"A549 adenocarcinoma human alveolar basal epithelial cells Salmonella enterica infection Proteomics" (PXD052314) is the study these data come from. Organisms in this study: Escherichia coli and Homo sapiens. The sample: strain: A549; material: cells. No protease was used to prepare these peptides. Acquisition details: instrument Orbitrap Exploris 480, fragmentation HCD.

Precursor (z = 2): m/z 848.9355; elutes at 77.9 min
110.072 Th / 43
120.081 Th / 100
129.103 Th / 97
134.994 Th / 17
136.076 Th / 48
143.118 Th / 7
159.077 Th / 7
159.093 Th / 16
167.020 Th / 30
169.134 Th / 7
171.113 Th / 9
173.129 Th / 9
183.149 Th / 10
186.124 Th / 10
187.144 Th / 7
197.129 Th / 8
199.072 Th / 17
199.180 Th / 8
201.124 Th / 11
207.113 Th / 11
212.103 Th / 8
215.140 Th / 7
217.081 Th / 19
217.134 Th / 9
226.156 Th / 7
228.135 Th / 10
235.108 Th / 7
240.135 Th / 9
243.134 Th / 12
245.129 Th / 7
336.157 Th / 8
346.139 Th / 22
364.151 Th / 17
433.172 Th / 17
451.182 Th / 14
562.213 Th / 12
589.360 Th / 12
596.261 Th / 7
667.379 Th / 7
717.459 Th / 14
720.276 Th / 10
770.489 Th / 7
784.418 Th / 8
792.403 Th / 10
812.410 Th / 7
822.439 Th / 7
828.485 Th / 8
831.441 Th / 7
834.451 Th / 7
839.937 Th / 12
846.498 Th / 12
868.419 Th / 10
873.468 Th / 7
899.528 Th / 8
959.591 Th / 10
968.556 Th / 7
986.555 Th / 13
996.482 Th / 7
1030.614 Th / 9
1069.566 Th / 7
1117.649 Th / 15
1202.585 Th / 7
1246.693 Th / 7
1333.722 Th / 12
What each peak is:
- imm(F), 120.081
- int SA, 159.077
- int LS-28, 173.129
- b2-18, 199.072
- int LS, 201.124
- int SF-28, 207.113
- b2, 217.081
- int SF, 235.108
- y2-18, 243.134
- a3, 336.157
- b3-18, 346.139
- b3, 364.151
- b4-18, 433.172
- b4, 451.182
- b5-18, 562.213
- y5, 589.360
- y6, 717.459
- b7-18, 720.276
- y14^2+, 784.418
- y7-18, 828.485
- p-18^2+, 839.937
- y7, 846.498
- y8, 959.591
- y9, 1030.614
- y10, 1117.649
- y11, 1246.693
- y12, 1333.722
Candidate peptides:
- (+42.01)-SSFSESALEKKLSEL	0.99
Mods: acetylation on the N-terminus
Precursor mass error: -0.1 ppm
Matched intensity: 45%
From protein: Regulation of nuclear pre-mRNA domain-containing protein 1B (RPRD1B, Q9NQG5)
Location: 2-16
Taxon: Homo sapiens
Measured neutral mass: 1695.856 Da
Order not shown by the fragments: K11-L15